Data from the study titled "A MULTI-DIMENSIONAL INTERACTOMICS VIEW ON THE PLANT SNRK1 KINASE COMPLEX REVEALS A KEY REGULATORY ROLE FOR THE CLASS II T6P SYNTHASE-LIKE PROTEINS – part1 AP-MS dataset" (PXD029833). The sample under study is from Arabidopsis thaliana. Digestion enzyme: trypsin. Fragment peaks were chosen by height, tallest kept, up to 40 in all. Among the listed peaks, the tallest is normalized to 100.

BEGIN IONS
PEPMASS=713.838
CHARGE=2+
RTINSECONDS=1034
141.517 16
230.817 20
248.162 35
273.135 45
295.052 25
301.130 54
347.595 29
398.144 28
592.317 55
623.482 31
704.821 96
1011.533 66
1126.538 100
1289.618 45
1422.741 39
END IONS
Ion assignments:
273.135,a2
301.130,b2
398.144,b3-H2O
704.821,prec-H2O 2+
1011.533,y10
1126.538,y11
1289.618,y12
What it could be:
1) HYDSPTNPAAPTR [90%]
Formula: C61H91N19O21; Intensity explained: 63%; Bonds covered: 3 of 12; Neutral mass: 1425.661 Da; Order not shown by the fragments: S4-R13